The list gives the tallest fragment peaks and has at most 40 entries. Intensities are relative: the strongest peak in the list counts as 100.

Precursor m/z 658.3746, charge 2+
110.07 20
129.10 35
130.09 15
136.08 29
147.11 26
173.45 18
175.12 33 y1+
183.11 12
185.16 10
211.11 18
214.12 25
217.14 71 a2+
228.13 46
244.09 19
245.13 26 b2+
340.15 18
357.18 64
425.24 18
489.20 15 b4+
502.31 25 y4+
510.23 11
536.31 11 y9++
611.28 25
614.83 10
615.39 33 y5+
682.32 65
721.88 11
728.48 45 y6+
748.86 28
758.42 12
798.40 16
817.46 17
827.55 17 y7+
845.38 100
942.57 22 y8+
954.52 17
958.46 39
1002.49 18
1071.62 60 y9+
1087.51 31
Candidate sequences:
1. MIEDVLIAQKR 0.99
Modifications: none | Elemental formula: C57H102N16O17S | Backbone bonds with an ion: 7 of 10 | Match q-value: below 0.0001 | Protein: Peptide chain release factor 2 (prfB, A0AA86DXC6) | Position in protein: 354-364 | Protein's organism: Sulfurospirillum multivorans | Order taken from the database: M1-I2, A8-K10
Apparently also in the isolation window: LNELYATYGDR, 2+, precursor 657.82. Ions: 228.13 [b2+] | 357.18 [b3+] | 510.23 [y4+] | 611.28 [y5+] | 682.32 [y6+] | 845.38 [y7+] | 958.46 [y8+] | 1087.51 [y9+]

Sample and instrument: Species listed for the study: Sulfurospirillum multivorans and Sulfurospirillum cavolei NBRC 109482. Sample conditions: material: cells; extract: crude extract, short SDS gel cleanup. The protease used was trypsin. Mass spectrometer Orbitrap Fusion, fragmentation HCD.